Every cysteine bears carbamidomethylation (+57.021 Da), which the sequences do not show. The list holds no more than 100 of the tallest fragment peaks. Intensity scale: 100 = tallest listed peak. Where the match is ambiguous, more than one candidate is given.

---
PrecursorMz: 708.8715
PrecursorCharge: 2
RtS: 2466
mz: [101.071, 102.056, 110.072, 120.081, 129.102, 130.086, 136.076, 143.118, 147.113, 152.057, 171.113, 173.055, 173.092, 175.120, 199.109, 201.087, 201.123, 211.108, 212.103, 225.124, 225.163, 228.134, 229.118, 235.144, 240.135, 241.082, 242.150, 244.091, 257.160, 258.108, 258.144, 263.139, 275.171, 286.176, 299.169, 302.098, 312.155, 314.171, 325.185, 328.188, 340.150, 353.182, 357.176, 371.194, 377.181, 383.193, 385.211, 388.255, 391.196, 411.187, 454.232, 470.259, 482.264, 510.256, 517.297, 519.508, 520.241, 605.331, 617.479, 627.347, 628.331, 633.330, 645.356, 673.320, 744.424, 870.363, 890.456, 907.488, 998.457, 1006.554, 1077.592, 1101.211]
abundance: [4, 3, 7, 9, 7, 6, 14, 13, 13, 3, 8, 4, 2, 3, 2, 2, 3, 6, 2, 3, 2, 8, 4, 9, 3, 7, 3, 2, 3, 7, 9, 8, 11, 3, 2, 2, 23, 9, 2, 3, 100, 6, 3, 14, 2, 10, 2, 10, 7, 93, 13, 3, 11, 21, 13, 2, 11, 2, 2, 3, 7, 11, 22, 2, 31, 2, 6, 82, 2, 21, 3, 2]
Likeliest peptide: (-17.03)-QEVAVYVQELQK
Certainty: firm, 99%
Elemental formula: C64H101N15O21 | Intensity explained: 86% | From protein: Early endosome antigen 1 (EEA1, Q15075) | Location: 281-292 | Taxon: Homo sapiens | Neutral mass: 1415.728 Da
Marked peaks: y1 at 147.113 | y2 at 275.171 | y3 at 388.255 | y4 at 517.297 | y5 at 645.356 | y6 at 744.424 | y7 at 907.488 | y8 at 1006.554 | y9 at 1077.592 | b2 at 241.082 | b3 at 340.150 | b4 at 411.187 | b5 at 510.256 | b6 at 673.320 | y1-H2O at 129.102 | y1-NH3 at 130.086 | y2-H2O at 257.160 | y2-NH3 at 258.144 | y5-H2O at 627.347 | y5-NH3 at 628.331 | y7-NH3 at 890.456 | a3 at 312.155 | a4 at 383.193 | a5 at 482.264 | int VA-CO at 143.118 | int VA at 171.113 | int EV-CO at 201.123 | int EV-H2O at 211.108 | int VQ at 228.134 | int EV at 229.118 | int VY-CO at 235.144 | int LQ at 242.150 | int QE at 258.108 | int VY at 263.139 | int QEL-H2O at 353.182 | int VQE at 357.176 | int QEL at 371.194 | int YVQ at 391.196 | int VQEL at 470.259 | int YVQE at 520.241 | Imm-Q at 101.071 | Imm-E at 102.056 | Imm-Y at 136.076

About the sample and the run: Sampled organism(s): Homo sapiens. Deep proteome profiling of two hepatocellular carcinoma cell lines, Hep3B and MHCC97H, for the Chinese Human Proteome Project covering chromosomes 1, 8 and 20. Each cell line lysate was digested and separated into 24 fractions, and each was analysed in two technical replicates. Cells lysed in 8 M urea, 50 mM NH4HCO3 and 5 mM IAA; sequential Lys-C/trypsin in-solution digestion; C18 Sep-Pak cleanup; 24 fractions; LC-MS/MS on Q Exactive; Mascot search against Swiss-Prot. Recorded for this sample: run type: fraction series; strain: Hep3B; material: cells; health: hepatocellular carcinoma; method: Q Exactive, data-dependent LC-MS/MS; fraction: fraction 2. Frag. method: HCD.